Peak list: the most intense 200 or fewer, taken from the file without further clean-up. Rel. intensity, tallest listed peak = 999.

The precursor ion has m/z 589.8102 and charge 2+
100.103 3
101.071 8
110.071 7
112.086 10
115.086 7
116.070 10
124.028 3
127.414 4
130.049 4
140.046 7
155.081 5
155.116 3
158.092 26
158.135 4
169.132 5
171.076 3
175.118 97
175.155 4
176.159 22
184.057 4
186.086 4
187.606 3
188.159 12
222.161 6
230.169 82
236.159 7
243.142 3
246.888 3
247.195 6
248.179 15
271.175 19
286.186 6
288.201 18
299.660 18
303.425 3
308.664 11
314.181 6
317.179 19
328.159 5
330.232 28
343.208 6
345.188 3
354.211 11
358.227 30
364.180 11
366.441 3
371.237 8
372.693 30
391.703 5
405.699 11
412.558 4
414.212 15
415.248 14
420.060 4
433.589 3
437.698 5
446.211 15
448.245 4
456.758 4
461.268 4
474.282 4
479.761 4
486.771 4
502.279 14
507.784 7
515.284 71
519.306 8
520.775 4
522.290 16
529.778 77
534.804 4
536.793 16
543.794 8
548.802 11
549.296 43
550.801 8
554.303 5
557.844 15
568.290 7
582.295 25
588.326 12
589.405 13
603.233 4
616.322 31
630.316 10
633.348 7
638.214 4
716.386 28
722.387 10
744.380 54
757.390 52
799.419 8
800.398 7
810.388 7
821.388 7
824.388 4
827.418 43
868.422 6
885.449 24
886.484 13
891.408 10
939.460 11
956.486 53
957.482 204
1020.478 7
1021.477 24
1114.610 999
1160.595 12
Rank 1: (tmt)-QGSNQM(ox)IR (90%)
Chemical formula: C44[13C]4H84N15[15N]O16S | Calculated monoisotopic mass: 1177.6076 Da | Explained intensity: 22% | Cleavages seen: 7 of 7 | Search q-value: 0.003 | Protein match: Citrate transport protein (NEMVEDRAFT_v1g237474, A7SSE4) | Position in protein: 206-213 | Species: Nematostella vectensis | Precursor neutral mass: 1177.606 Da | Order taken from the database: none
Fragment assignments:
y1+: 175.118
whole tag: 230.169
b5+: 744.380
y7-CH4SO+: 757.390
b6-CH4SO+: 827.418
b4+: 616.322
b1+: 358.227
a1+: 330.232
a5+: 716.386
y1-NH3+: 158.092
y2-NH3+: 271.175
y2+: 288.201
b2+: 415.248
b3+: 502.279
a4+: 588.326
b6+: 891.408
imm(R-NH3): 112.086
y3-CH4SO+: 371.237
imm(Q): 101.071
y7+: 821.388
a3+: 474.282

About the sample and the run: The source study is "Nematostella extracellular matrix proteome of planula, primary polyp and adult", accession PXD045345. The origin of the sample is Nematostella vectensis. The study defines the extracellular matrix proteome (matrisome) of the sea anemone Nematostella vectensis and how it changes across life stages. Decellularized mesoglea from planula larvae (3 dpf), primary polyps (10 dpf) and adults was analysed in biological triplicates by TMT9plex quantitative proteomics with high pH fractionation. Recorded for this sample: material: decellularized mesoglea (extracellular matrix). Enzymatic digestion was performed using trypsin. Measurements were performed with Q Exactive as the instrument.